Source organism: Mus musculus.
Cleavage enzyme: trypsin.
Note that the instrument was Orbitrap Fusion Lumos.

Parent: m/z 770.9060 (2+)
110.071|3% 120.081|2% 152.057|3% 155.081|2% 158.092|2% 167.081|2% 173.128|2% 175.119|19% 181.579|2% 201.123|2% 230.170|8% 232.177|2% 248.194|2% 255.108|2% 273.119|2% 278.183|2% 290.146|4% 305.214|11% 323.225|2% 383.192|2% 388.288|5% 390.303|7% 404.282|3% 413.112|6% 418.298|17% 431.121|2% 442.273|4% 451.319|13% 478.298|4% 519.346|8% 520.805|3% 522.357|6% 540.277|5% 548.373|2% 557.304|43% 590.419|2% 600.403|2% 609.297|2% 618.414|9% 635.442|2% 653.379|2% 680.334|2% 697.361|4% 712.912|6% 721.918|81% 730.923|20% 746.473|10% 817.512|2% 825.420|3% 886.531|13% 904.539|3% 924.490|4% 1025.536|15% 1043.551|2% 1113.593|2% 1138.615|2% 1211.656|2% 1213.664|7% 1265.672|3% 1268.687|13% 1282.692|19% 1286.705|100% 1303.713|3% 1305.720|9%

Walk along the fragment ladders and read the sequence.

Taking the precursor at m/z 770.9060 with its charge of 2+, we get a neutral mass of 1539.797 Da.

From the C-terminus, the y series, with water plus one proton (19.018) as its origin:
y1 175.119: +156.101 = R
y2 290.146: +115.027 = D
y 557.304: +267.158 = an unassigned stretch
Going from the last y ion to the whole peptide (MH+): 983.50 = an unassigned stretch

From the N-terminus, the b series, with one proton (1.007) as its origin:
b1 418.298: +417.291 = L/I with the terminal +304.21
b2 519.346: +101.048 = T
b3 618.414: +99.068 = V
b4 746.473: +128.059 = Q
b5 817.512: +71.039 = A

Across the two ladders, b 817.512 to the complement of y 557.304: 167.00 = S(+79.97)

So far the sequence reads (+304.21)-LTVQAS(+79.97)<267.158>DR, with masses in place of the unread parts. Any L could be I.

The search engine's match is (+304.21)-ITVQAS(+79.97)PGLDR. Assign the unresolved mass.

267.158 = PGL (calculated 267.158)
The peptide's calculated mass is 1539.798 Da.

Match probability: 99%
Labelled peaks:
175.119: y1 +R
290.146: y2 +D
557.304: y5 +PGL
418.298: b1 +(+304.21)-I
519.346: b2 +T
618.414: b3 +V
746.473: b4 +Q
817.512: b5 +A
158.092: y1-NH3
273.119: y2-NH3
540.277: y5-NH3
697.361: y7-H3PO4
825.420: y8-H3PO4
924.490: y9-H3PO4
1025.536: y10-H3PO4
600.403: b3-H2O
886.531: b6-H3PO4
390.303: a1
590.419: a3
721.918: precursor-H3PO4 2+
155.081: int PG
173.128: int TV-CO
201.123: int TV
383.192: int PGLD
305.214: tag ion